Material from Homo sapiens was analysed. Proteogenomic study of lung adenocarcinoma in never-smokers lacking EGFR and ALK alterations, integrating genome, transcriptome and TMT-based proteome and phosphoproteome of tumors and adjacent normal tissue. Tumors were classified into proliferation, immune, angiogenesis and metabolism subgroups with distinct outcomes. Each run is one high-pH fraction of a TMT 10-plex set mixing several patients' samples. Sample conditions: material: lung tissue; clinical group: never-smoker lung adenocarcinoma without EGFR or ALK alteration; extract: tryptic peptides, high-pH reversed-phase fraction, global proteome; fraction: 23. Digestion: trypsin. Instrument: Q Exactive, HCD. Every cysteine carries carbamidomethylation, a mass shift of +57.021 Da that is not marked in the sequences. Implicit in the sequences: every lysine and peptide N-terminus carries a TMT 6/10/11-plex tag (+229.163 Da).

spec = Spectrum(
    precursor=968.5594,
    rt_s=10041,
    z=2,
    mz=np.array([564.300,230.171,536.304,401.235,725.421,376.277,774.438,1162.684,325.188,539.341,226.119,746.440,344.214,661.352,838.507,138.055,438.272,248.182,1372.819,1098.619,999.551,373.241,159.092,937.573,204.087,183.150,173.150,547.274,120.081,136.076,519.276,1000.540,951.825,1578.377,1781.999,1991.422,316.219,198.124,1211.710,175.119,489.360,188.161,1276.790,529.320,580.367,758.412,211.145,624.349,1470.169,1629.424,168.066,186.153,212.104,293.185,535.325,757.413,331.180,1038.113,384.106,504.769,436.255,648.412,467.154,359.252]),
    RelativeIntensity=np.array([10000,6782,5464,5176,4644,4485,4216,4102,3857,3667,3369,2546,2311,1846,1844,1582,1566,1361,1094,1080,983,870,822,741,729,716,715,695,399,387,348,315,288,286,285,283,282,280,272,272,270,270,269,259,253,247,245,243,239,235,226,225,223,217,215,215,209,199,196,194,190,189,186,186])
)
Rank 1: NGYPIPQVIWYK
Reliability: very strong, 99%
Chemical formula: C89[13C]8H144N18[15N]2O21
Monoisotopic mass: 1935.1024 Da
Mass error: +1.0 ppm
Explained intensity: 88%
Taxon: Homo sapiens
Ion assignments:
- 376.277: y1
- 539.341: y2
- 725.421: y3
- 838.507: y4
- 937.573: y5
- 1162.684: y7
- 1372.819: y9
- 344.214: b1
- 401.235: b2
- 564.300: b3
- 661.352: b4
- 774.438: b5
- 999.551: b7
- 1098.619: b8
- 1211.710: b9
- 359.252: y1-NH3
- 547.274: b3-NH3
- 757.413: b5-NH3
- 316.219: a1
- 373.241: a2
- 536.304: a3
- 746.440: a5
- 183.150: int PI-CO
- 198.124: int PQ-CO
- 211.145: int PI
- 226.119: int PQ
- 325.188: int PQV
- 436.255: int PIPQ
- 438.272: int IPQV
- 535.325: int PIPQV
- 624.349: int PQVIW
- 648.412: int PIPQVI
- 136.076: Y immonium
- 159.092: W immonium
- 230.171: whole tag